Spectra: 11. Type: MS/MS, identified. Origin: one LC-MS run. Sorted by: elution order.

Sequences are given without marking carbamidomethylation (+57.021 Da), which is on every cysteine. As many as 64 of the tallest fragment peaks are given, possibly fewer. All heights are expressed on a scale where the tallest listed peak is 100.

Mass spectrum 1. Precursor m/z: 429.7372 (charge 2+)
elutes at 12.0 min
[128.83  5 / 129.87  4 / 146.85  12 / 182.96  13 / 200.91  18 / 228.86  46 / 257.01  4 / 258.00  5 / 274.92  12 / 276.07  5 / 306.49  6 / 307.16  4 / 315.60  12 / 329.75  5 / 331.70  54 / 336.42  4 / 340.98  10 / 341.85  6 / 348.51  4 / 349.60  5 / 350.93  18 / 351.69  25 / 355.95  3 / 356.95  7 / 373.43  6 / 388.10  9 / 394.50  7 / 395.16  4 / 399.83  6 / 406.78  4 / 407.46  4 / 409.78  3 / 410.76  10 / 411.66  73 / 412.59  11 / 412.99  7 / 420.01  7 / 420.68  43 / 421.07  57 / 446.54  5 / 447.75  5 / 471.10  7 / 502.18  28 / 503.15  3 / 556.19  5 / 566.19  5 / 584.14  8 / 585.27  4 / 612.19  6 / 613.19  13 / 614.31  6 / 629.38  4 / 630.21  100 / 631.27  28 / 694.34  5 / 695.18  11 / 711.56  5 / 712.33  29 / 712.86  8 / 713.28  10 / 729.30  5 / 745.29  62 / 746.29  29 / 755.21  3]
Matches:
* IDQNLQK: confident, 99%
Intensity explained: 56% | Precursor neutral mass: 857.460 Da | Order not fixed by the main ion series: none
Assigned peaks: 146.85 y1, 274.92 y2, 388.10 y3, 502.18 y4, 630.21 y5, 315.60 y5^2+, 745.29 y6, 228.86 b2, 356.95 b3, 471.10 b4, 584.14 b5, 712.33 b6, 257.01 y2-18, 258.00 y2-17, 613.19 y5-17, 566.19 b5-18, 694.34 b6-18, 695.18 b6-17, 200.91 a2, 421.07 p-18^2+, 503.15 y4 iso1, 585.27 b5 iso1, 614.31 y5-17 iso1, 631.27 y5 iso1, 746.29 y6 iso1

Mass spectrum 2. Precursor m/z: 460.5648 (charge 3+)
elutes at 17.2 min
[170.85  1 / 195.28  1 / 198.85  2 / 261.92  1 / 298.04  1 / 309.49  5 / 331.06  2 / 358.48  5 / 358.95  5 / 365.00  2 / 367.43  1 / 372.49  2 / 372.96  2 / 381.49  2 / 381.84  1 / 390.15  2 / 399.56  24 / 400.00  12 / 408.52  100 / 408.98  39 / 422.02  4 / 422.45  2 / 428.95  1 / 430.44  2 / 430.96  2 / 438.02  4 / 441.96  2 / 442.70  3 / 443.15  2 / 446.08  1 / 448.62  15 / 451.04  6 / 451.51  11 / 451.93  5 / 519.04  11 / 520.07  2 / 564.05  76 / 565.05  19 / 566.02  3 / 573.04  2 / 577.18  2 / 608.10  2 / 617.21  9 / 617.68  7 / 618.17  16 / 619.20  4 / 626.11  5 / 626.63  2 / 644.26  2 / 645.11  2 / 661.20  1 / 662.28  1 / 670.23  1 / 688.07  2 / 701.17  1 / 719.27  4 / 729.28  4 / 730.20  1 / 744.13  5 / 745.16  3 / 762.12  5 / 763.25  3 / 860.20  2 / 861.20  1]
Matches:
* RYEDPTVEKDK: confident, 99%
Intensity explained: 61% | Precursor neutral mass: 1378.673 Da | Order not fixed by the main ion series: R1-D4, K9-D10
Assigned peaks: 390.15 y3, 519.04 y4, 618.17 y5, 309.49 y5^2+, 719.27 y6, 408.52 y7^2+, 564.05 b4, 331.06 b5^2+, 762.12 b6, 381.49 b6^2+, 617.21 b10^2+, 399.56 y7-18^2+, 744.13 b6-18, 520.07 y4 iso1, 565.05 b4 iso1, 619.20 y5 iso1, 763.25 b6 iso1

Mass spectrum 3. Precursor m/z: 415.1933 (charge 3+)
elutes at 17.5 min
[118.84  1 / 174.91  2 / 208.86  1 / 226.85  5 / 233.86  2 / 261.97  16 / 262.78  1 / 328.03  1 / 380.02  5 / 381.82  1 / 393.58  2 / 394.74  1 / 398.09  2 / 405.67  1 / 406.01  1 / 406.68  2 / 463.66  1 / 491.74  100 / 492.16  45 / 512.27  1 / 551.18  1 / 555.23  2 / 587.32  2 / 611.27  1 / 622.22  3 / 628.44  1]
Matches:
* TCPVCGSHAVR: probable, 90%
Intensity explained: 58% | Precursor neutral mass: 1242.558 Da | Order not fixed by the main ion series: T1-C2, P3-R11
Assigned peaks: 491.74 y9^2+, 261.97 b2

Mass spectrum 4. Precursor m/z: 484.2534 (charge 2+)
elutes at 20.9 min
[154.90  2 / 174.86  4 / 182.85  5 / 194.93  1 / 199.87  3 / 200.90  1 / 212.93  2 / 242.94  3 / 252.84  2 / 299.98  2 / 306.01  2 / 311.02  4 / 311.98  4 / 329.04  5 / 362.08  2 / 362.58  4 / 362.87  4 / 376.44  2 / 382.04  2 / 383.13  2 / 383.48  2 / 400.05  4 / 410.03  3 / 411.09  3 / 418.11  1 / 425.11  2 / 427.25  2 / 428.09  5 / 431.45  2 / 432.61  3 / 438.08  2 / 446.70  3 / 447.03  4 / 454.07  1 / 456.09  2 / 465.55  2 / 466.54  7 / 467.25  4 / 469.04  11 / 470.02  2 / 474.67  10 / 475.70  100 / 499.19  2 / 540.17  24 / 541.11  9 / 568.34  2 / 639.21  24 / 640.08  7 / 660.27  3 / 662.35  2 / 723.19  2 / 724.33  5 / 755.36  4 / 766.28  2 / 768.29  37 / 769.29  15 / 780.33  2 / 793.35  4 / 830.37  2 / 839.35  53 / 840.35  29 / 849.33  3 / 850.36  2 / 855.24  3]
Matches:
* KAEVAYMR: confident, 99%
Intensity explained: 50% | Precursor neutral mass: 966.492 Da | Order not fixed by the main ion series: none
Assigned peaks: 306.01 y2, 469.04 y3, 540.17 y4, 639.21 y5, 768.29 y6, 839.35 y7, 329.04 b3, 428.09 b4, 793.35 b7, 311.02 b3-18, 470.02 y3 iso1, 541.11 y4 iso1, 640.08 y5 iso1, 769.29 y6 iso1, 840.35 y7 iso1

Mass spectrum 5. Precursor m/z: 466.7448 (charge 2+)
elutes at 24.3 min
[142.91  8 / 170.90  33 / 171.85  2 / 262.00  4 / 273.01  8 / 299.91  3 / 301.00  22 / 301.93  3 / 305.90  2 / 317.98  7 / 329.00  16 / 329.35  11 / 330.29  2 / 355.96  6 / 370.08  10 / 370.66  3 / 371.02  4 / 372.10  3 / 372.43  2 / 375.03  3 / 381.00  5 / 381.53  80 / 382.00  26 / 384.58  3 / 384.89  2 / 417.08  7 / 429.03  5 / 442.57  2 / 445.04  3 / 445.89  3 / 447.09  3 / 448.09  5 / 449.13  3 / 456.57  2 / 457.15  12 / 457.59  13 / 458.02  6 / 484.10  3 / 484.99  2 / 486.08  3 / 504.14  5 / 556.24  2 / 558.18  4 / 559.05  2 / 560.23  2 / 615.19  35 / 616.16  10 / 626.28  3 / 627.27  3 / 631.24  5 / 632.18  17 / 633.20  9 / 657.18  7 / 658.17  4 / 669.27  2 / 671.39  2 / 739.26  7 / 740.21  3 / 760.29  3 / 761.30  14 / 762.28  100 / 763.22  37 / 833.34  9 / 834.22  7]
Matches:
* VAFGEQPGK: confident, 99%
Intensity explained: 61% | Precursor neutral mass: 931.475 Da | Order not fixed by the main ion series: P7-K9
Assigned peaks: 301.00 y3, 558.18 y5, 615.19 y6, 762.28 y7, 381.53 y7^2+, 833.34 y8, 170.90 b2, 317.98 b3, 375.03 b4, 504.14 b5, 632.18 b6, 486.08 b5-18, 457.59 p-18^2+, 616.16 y6 iso1, 633.20 b6 iso1, 763.22 y7 iso1

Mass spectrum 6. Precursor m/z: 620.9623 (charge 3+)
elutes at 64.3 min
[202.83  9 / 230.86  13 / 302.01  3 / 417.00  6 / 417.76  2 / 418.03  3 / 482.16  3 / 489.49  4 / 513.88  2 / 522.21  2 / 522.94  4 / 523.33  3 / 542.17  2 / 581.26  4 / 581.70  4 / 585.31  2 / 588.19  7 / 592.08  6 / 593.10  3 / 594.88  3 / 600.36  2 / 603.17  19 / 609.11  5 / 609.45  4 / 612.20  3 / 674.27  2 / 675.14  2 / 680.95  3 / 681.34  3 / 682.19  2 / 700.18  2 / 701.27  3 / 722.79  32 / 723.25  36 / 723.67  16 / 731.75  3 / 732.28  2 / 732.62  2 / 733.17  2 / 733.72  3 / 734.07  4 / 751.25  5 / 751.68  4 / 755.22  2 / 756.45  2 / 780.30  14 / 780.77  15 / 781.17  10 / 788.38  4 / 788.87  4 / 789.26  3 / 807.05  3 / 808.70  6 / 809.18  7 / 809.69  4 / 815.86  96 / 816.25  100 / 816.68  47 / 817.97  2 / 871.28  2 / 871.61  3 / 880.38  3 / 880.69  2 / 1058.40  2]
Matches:
* TEADPADFDQHNLLFK: probable, 90%
Intensity explained: 30% | Precursor neutral mass: 1859.865 Da | Order not fixed by the main ion series: P5-A6, D7-K16
Assigned peaks: 723.25 y12^2+, 780.77 y13^2+, 816.25 y14^2+, 880.38 y15^2+, 230.86 b2, 302.01 b3, 585.31 b6

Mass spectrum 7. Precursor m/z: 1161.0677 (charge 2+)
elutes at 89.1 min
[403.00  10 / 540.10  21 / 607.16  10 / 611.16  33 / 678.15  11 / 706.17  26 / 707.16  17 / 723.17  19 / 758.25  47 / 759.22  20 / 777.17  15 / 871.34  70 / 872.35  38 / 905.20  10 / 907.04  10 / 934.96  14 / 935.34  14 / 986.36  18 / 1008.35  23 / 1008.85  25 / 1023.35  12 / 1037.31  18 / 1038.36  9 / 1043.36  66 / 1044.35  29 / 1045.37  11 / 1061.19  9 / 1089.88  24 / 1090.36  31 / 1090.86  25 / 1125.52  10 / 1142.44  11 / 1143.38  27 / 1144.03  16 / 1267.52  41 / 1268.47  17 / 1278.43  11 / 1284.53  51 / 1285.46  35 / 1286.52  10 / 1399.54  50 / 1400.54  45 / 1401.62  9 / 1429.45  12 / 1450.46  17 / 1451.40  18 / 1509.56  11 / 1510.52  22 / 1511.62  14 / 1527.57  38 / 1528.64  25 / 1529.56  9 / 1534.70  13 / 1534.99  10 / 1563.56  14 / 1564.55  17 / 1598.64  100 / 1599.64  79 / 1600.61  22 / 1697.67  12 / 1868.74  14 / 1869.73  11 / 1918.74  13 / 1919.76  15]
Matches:
* AAYFGNVAQDQLGDIFAHDIR: confident, 99%
Intensity explained: 78% | Precursor neutral mass: 2320.121 Da | Order not fixed by the main ion series: Y3-F4, G5-N6, Q11-L12, D19-R21
Assigned peaks: 403.00 y3, 540.10 y4, 611.16 y5, 758.25 y6, 871.34 y7, 986.36 y8, 1043.36 y9, 1284.53 y11, 1399.54 y12, 1527.57 y13, 1598.64 y14, 1697.67 y15, 1868.74 y17, 934.96 y17^2+, 1090.36 y19^2+, 1125.52 y20^2+, 723.17 b7, 1037.31 b10, 1278.43 b12, 1450.46 b14, 1563.56 b15, 1918.74 b18, 1267.52 y11-17, 1509.56 y13-18, 607.16 b6-17, 706.17 b7-17, 777.17 b8-17, 905.20 b9-17, 1008.35 y18^2+ or b19-18^2+, 759.22 y6 iso1, 872.35 y7 iso1, 1038.36 b10 iso1, 1044.35 y9 iso1, 1268.47 y11-17 iso1, 1285.46 y11 iso1, 1400.54 y12 iso1, 1451.40 b14 iso1, 1528.64 y13 iso1, 1564.55 b15 iso1, 1599.64 y14 iso1, 1869.73 y17 iso1, 1919.76 b18 iso1

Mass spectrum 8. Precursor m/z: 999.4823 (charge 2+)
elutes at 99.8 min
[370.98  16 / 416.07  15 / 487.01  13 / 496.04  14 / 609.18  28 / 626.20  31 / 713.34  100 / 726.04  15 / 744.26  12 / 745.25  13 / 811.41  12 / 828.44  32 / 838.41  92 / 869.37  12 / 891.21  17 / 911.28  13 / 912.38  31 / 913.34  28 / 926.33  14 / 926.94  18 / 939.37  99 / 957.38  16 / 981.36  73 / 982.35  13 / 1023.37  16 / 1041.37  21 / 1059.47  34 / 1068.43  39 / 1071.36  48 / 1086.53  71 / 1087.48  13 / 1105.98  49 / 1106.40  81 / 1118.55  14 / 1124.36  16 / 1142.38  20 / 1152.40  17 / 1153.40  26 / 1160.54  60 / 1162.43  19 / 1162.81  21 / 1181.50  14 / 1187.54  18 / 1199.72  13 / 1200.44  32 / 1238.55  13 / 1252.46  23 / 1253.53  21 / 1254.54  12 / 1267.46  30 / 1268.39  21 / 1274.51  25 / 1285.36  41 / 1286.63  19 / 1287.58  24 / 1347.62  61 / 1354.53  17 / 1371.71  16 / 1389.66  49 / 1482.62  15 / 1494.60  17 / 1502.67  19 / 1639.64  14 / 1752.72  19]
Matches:
* QIDFFFENEDPSLQIR: confident, 99%
Intensity explained: 29% | Precursor neutral mass: 1996.950 Da | Order not fixed by the main ion series: Q1-F4, P11-L13, Q14-R16
Assigned peaks: 416.07 y3, 713.34 y6, 828.44 y7, 957.38 y8, 1071.36 y9, 1200.44 y10, 1347.62 y11, 1494.60 y12, 1041.37 b8, 1285.36 b10, 811.41 y7-17, 487.01 b4-17, 1023.37 b8-18, 1152.40 b9-18, 1153.40 b9-17, 1267.46 b10-18, 1142.38 a9, 1354.53 a11

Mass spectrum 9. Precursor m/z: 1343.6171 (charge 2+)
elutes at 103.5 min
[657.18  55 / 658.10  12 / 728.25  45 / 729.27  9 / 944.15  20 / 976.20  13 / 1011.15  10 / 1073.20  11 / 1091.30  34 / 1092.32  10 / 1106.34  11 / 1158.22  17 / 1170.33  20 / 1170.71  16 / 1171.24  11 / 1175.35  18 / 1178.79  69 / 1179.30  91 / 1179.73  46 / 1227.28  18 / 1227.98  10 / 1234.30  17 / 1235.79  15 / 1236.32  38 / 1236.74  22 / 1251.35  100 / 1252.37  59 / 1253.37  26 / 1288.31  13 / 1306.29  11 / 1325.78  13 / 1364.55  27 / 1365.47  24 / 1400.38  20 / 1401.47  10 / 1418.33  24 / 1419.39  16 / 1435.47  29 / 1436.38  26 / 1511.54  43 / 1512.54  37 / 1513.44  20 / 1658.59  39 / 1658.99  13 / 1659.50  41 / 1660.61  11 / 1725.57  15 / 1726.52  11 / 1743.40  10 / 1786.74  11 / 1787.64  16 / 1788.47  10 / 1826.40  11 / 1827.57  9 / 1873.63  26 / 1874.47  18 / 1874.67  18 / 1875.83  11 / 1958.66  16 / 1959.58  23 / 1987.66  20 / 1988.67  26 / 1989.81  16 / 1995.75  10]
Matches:
* SQNPNSANSQFFICFTDAPWLNK: confident, 99%
Intensity explained: 60% | Precursor neutral mass: 2685.220 Da | Order not fixed by the main ion series: S1-Q2, P4-A7, F15-D17, P19-K23
Assigned peaks: 657.18 y5, 728.25 y6, 1091.30 y9, 1251.35 y10, 1364.55 y11, 1511.54 y12, 1658.59 y13, 1786.74 y14, 1873.63 y15, 1987.66 y16, 1179.30 y20^2+, 1236.32 y21^2+, 1175.35 b11, 1435.47 b13, 1958.66 b17, 1234.30 y10-17, 1011.15 b10-17, 1158.22 b11-17, 1725.57 b15-17, 658.10 y5 iso1, 729.27 y6 iso1, 1092.32 y9 iso1, 1252.37 y10 iso1, 1365.47 y11 iso1, 1436.38 b13 iso1, 1512.54 y12 iso1, 1726.52 b15-17 iso1, 1874.47 y15 iso1, 1959.58 b17 iso1, 1988.67 y16 iso1

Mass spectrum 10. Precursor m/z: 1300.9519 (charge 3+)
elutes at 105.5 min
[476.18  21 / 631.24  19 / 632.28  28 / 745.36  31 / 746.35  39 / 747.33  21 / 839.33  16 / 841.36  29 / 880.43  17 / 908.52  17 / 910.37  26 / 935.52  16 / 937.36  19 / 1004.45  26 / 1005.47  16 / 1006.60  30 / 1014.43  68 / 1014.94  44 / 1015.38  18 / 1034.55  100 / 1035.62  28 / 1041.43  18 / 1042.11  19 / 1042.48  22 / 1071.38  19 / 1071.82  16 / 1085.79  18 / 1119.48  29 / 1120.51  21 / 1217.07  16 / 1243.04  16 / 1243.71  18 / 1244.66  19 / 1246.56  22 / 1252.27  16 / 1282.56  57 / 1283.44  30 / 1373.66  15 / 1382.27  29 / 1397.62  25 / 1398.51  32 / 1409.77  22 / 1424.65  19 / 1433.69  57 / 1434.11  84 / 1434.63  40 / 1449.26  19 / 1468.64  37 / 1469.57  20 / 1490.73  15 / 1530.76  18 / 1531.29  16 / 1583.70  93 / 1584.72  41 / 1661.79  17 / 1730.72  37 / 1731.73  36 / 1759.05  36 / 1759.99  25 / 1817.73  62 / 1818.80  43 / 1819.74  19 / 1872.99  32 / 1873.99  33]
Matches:
* LLRPVPTGTVPDYSYVDPLSFDADYDYSYDGIMR: confident, 98%
Intensity explained: 60% | Precursor neutral mass: 3899.834 Da | Order not fixed by the main ion series: L1-V5, P6-T9, P11-Y13, S14-V16, P18-L19, S28-D30, G31-R34
Assigned peaks: 476.18 y4, 841.36 y7, 1004.45 y8, 1119.48 y9, 1282.56 y10, 1397.62 y11, 1468.64 y12, 1583.70 y13, 1730.72 y14, 1817.73 y15, 1014.43 y17^2+, 1071.82 y18^2+, 1246.56 y21^2+, 1434.11 y24^2+, 1661.79 y29^2+, 935.52 b9, 1034.55 b10, 1409.77 b13, 1759.05 b16, 937.36 b17^2+, 1042.48 b19^2+, 1217.07 b22^2+, 1449.26 b26^2+, 1530.76 b27^2+, 1243.71 b23-18^2+, 1005.47 y8 iso1, 1035.62 b10 iso1, 1120.51 y9 iso1, 1283.44 y10 iso1, 1469.57 y12 iso1, 1584.72 y13 iso1, 1731.73 y14 iso1, 1818.80 y15 iso1

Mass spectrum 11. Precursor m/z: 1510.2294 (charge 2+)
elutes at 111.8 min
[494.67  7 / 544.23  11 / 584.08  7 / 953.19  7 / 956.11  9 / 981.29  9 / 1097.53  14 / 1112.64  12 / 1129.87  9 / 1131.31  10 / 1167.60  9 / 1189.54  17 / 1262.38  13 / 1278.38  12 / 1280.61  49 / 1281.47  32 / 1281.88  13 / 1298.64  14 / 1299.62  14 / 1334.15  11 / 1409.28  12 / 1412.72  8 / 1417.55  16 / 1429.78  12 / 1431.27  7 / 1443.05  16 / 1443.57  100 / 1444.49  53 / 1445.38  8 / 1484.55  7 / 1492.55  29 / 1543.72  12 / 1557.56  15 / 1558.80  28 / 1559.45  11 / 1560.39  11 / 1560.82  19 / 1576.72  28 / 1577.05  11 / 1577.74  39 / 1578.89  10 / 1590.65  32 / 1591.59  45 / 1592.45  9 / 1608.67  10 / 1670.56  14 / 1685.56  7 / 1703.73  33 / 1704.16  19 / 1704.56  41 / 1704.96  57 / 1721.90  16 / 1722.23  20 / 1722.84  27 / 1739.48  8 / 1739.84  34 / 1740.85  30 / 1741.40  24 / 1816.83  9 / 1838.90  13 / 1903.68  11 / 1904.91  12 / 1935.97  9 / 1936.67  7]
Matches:
* SVLPVFEETNSILFYPVQYEGEESSR: probable, 90%
Intensity explained: 45% | Precursor neutral mass: 3018.444 Da | Order not fixed by the main ion series: S1-F6, E7-S11, P16-V17, Q18-R26
Assigned peaks: 1280.61 y11, 1443.57 y12, 1590.65 y13, 1703.73 y14, 1816.83 y15, 1189.54 y20^2+, 1429.78 b13, 1576.72 b14, 1739.84 b15, 1935.97 b17, 1298.64 b12-18, 1299.62 b12-17, 1412.72 b13-17, 1558.80 b14-18, 1721.90 b15-18, 1722.84 b15-17, 1281.47 y11 iso1, 1444.49 y12 iso1, 1740.85 b15 iso1

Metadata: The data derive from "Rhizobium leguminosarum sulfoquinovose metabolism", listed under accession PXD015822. This sample is of Rhizobium cf. leguminosarum origin. Conditions of this sample: material: whole cell lysate; treatment: sulfoquinovose. The protein sample was treated with trypsin for digestion. The fragmentation method was CID, and the measurements were made on LTQ Orbitrap Elite. Fragment masses are of low resolution, good to about 0.5 m/z.